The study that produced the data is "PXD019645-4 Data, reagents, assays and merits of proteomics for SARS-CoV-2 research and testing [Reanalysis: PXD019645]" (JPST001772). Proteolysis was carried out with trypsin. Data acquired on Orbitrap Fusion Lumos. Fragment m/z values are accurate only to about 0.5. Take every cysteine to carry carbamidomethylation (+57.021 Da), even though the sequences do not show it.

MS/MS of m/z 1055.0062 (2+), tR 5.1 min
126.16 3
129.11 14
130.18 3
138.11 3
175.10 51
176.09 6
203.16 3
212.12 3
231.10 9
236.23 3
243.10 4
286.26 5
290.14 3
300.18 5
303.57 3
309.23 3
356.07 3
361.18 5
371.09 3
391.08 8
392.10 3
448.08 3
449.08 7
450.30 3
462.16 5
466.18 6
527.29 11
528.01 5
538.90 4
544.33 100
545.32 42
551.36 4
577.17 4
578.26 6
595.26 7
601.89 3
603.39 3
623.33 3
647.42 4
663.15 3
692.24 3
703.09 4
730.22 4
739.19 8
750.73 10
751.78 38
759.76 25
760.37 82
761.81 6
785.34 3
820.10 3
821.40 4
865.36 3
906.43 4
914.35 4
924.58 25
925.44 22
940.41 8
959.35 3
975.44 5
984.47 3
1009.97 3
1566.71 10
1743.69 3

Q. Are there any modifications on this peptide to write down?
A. No, nothing to report.

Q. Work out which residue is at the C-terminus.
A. The residue is arginine (R).

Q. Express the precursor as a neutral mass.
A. With 1.00728 as the proton mass, (m/z − 1.00728) × 2 = 2107.998 Da.

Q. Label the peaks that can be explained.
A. y1 = 175.10, a2 = 203.16, b2 = 231.10, y2-NH3 = 286.26, b3 = 391.08, b4 = 462.16, y5-NH3 or y10++ = 527.29, y5 = 544.33, y5 isotope = 545.32, y14++ = 760.37, b7 = 785.34, y9-H2O = 906.43, y9 = 924.58

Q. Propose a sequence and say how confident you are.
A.
#1 TECAEPPRDEPPADGALKR (0.99)

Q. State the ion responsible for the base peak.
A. Identity of m/z 544.33: y5 - the last 5 residues (GALKR), charge 1+.

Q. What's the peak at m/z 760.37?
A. The peak at m/z 760.37 comes from y14++, that is, the last 14 residues (PPRDEPPADGALKR), charge 2+.